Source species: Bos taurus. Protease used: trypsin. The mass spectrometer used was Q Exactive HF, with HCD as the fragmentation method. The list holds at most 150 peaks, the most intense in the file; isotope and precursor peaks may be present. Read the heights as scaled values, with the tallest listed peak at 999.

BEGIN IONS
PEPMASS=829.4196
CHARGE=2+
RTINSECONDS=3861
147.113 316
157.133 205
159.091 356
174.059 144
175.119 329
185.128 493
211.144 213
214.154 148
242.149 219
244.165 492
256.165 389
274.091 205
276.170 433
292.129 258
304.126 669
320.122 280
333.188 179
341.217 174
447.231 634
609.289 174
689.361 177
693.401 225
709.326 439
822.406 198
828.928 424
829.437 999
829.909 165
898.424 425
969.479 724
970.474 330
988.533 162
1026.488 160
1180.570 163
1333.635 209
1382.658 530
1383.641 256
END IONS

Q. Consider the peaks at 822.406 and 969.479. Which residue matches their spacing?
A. Spacing 147.073 -> phenylalanine (F), residue mass 147.068.

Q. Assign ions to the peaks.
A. 175.119 -> y1, 276.170 -> b2, 320.122 -> int FDG, 333.188 -> b3, 447.231 -> y4, 689.361 -> b6, 709.326 -> y6, 822.406 -> y7, 969.479 -> y8, 970.474 -> y8 M+1, 1382.658 -> y12

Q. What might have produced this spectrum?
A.
  FKGENIFIFDGSQR (prob. 0.99)

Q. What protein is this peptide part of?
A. Leukocyte surface antigen CD47 (CD47, Q9N0K1), residues 60 to 73.